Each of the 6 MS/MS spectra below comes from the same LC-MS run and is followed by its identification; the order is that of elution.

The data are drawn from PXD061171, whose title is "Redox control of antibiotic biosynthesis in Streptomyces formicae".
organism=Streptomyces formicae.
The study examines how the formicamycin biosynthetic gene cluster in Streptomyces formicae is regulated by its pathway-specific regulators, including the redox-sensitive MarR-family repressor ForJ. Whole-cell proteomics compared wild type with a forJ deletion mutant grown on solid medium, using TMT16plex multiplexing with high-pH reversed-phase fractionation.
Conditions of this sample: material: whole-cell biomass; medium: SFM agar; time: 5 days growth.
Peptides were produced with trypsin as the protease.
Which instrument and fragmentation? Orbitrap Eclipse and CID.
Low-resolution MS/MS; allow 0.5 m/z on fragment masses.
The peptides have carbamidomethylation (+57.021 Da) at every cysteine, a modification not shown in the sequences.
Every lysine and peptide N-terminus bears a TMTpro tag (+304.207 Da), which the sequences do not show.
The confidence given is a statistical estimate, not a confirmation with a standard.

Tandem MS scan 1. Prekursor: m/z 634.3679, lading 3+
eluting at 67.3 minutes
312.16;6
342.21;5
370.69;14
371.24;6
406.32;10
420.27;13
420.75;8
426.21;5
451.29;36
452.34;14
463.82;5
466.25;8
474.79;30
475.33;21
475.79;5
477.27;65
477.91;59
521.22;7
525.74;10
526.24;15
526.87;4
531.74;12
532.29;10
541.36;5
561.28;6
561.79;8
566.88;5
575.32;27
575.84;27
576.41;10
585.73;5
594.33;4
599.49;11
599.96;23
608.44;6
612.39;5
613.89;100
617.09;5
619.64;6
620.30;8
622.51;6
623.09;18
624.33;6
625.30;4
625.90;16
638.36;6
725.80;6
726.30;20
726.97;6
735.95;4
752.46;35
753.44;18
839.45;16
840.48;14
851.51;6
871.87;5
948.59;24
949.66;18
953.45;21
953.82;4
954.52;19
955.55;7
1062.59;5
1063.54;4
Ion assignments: 342.21 b(4)^2, 370.69 b(5)^2, 420.27 b(6)^2, 451.29 y(1), 452.34 y(1)+i, 474.79 y(5)^2, 477.27 b(7)^2, 526.24 b(8)^2, 531.74 y(6)^2, 541.36 b(2), 575.84 b(9)^2, 594.33 b(3)-H2O, 612.39 b(3), 620.30 y(2)-NH3, 726.30 b(11)^2, 752.46 y(3), 753.44 y(3)+i, 839.45 b(6), 851.51 y(4), 948.59 y(5), 949.66 y(5)+i, 953.45 b(7), 1062.59 y(6), 1063.54 y(6)+i
Proposed peptides:
1. VHAAGVNPVDWK	99%
Bond coverage: 9 of 11; Measured neutral mass: 1900.082 Da

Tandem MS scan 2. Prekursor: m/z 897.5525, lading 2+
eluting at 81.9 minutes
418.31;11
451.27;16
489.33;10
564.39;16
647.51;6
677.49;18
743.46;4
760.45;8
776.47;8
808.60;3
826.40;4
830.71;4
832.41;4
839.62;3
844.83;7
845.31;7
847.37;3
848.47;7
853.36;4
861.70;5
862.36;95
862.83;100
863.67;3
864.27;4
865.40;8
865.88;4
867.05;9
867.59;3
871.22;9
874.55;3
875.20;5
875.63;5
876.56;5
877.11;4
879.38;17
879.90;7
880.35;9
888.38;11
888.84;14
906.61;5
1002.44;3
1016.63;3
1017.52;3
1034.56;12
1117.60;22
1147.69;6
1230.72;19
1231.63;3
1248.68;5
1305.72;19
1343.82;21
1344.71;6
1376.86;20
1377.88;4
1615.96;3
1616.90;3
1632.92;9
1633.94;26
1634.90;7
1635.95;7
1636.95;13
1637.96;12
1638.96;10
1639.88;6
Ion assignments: 418.31 b(1), 451.27 y(1), 489.33 b(2), 564.39 y(2), 647.51 b(4), 677.49 y(3), 743.46 b(5)-NH3, 760.45 b(5), 888.84 p-H2O^2, 906.61 y(5), 1002.44 b(7), 1016.63 y(6)-H2O, 1017.52 y(6)-NH3, 1034.56 y(6), 1117.60 b(8), 1147.69 y(7), 1230.72 b(9), 1248.68 y(8), 1305.72 y(9), 1343.82 b(10), 1344.71 b(10)+i, 1376.86 y(10), 1377.88 y(10)+i
Proposed peptides:
1. LAGTIQNDILK	99%
Bond coverage: 10 of 10; Measured neutral mass: 1793.090 Da

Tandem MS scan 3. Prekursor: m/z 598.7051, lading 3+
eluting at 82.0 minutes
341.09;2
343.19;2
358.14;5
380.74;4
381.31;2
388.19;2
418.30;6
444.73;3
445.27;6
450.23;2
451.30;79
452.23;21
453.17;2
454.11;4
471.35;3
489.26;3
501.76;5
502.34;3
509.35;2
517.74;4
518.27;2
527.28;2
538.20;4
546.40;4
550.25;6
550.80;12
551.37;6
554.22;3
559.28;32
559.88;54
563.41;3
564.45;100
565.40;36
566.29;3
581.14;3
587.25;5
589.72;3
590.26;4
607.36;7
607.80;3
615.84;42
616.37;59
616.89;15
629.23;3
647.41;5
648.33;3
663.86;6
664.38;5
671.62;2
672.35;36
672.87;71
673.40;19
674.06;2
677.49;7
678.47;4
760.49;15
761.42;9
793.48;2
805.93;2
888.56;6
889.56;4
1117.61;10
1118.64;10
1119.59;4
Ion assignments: 380.74 b(5)^2, 418.30 b(1), 451.30 y(1), 452.23 y(1)+i, 471.35 b(2)-H2O, 489.26 b(2), 501.76 b(7)^2, 550.80 b(8)-H2O^2 or b(8)-NH3^2, 559.28 b(8)^2, 564.45 y(2), 565.40 y(2)+i, 615.84 b(9)^2, 647.41 b(4), 648.33 b(4)+i, 672.87 b(10)^2, 677.49 y(3), 760.49 b(5), 761.42 b(5)+i, 888.56 b(6), 1117.61 b(8)
Proposed peptides:
1. LAGTIQNDILK	99%
Bond coverage: 9 of 10; Measured neutral mass: 1793.093 Da

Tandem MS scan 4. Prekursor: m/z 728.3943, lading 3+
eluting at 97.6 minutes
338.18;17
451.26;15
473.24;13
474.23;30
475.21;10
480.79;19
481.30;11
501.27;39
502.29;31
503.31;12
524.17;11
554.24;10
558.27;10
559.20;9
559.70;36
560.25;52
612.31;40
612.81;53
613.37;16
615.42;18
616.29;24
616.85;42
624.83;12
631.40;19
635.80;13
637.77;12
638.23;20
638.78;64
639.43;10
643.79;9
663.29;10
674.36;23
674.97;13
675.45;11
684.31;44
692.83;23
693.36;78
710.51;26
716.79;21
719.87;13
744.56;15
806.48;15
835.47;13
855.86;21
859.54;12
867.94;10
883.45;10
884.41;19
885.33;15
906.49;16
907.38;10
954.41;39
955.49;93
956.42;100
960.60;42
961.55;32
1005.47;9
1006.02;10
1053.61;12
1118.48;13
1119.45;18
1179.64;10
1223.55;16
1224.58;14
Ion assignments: 474.23 y(4), 475.21 y(4)+i, 501.27 b(2)-NH3, 612.31 y(11)^2, 631.40 b(3), 663.29 y(12)^2, 674.97 b(10)^2, 744.56 b(4), 835.47 y(7), 859.54 b(5), 906.49 y(8), 907.38 y(8)+i, 960.60 b(6), 961.55 b(6)+i, 1223.55 y(11), 1224.58 y(11)+i
Proposed peptides:
1. VNLLDTPGYADFVGELR	90%
Bond coverage: 7 of 16; Measured neutral mass: 2182.161 Da

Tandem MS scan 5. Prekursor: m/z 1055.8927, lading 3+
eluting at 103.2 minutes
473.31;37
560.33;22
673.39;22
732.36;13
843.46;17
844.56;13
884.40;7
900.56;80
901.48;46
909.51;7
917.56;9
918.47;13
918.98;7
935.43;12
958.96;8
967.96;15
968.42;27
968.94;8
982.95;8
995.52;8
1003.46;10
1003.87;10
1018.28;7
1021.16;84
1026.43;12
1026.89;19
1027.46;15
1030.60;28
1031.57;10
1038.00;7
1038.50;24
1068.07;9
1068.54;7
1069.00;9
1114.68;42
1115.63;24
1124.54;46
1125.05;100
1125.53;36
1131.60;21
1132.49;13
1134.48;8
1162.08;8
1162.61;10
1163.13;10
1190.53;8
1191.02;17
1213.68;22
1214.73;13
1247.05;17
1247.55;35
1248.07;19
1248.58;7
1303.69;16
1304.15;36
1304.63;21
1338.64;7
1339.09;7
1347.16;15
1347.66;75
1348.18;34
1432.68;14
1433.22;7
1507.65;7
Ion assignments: 473.31 y(4), 560.33 y(5), 673.39 y(6), 732.36 b(5), 843.46 y(8), 884.40 b(16)^2, 900.56 y(9), 901.48 y(9)+i, 917.56 b(7), 918.47 b(17)-H2O^2, 967.96 b(18)-H2O^2, 995.52 y(10)-H2O, 1018.28 y(21)^2, 1026.89 b(19)^2, 1030.60 b(8), 1031.57 b(8)+i, 1068.07 b(20)-H2O^2, 1114.68 y(11), 1115.63 y(11)+i, 1124.54 b(21)-H2O^2, 1125.05 y(23)^2, 1131.60 b(9), 1132.49 b(9)+i, 1162.08 b(22)^2, 1191.02 b(23)^2, 1213.68 y(12), 1214.73 y(12)+i, 1247.55 b(24)^2, 1304.15 b(25)^2, 1347.66 b(26)^2, 1432.68 b(28)^2, 1507.65 b(13)
Proposed peptides:
1. ADAGIGQLTGGDFSDGSVVTIGGIISGLQR	90%
Bond coverage: 15 of 29; Measured neutral mass: 3164.656 Da

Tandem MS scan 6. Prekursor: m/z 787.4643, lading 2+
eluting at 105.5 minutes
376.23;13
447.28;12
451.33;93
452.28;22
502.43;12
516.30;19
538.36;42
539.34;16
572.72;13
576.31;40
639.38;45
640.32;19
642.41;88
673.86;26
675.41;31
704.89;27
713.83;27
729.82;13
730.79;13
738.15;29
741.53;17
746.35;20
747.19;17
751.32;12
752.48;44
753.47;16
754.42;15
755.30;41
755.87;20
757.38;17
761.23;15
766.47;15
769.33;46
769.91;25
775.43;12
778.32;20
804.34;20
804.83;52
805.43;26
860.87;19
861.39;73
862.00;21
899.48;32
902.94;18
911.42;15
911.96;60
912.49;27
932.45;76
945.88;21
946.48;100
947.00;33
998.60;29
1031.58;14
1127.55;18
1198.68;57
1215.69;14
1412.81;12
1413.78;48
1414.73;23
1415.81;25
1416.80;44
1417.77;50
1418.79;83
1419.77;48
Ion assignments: 376.23 b(1), 447.28 b(2), 576.31 b(3), 642.41 y(6), 675.41 b(4), 746.35 b(5), 757.38 y(7), 778.32 p-H2O^2, 899.48 y(9), 932.45 b(7), 998.60 y(10), 1031.58 b(8), 1127.55 y(11), 1198.68 y(12), 1215.69 b(10)
Proposed peptides:
1. AAEVAADVLAALR	99%
Bond coverage: 9 of 12; Measured neutral mass: 1572.914 Da